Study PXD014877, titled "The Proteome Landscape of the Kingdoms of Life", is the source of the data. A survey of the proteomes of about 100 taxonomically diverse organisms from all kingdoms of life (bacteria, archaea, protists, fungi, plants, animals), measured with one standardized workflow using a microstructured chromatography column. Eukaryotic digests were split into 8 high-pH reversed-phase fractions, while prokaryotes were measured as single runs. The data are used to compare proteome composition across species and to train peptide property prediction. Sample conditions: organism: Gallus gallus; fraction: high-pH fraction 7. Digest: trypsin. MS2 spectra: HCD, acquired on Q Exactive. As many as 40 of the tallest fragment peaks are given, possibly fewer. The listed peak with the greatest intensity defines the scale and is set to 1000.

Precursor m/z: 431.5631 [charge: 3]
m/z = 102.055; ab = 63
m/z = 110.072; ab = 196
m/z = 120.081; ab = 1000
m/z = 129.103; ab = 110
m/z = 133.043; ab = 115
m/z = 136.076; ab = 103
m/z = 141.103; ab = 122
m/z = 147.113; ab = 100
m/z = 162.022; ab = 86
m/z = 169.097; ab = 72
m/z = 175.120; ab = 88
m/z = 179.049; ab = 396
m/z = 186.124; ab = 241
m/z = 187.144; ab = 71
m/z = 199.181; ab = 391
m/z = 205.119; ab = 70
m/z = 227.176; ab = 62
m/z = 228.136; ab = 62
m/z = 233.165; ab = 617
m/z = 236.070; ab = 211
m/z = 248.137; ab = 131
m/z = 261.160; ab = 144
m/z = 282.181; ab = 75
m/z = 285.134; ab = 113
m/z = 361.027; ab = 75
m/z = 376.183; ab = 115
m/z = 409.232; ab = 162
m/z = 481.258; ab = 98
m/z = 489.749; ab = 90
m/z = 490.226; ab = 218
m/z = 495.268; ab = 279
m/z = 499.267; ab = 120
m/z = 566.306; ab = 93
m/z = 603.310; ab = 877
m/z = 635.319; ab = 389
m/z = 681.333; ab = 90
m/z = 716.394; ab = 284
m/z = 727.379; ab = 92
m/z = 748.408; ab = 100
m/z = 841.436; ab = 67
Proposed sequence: HFTILDAPGH[Carbamidomethyl]K - 0.70
Identified fragments: imm. H (110.072), imm. F (120.081), y1-18 (129.103), y1 (147.113), y4^2 (248.137), b2 (285.134), b4-18 (481.258), y4 (495.268), b4 (499.267), y5 (566.306), y6 (681.333), b6 (727.379)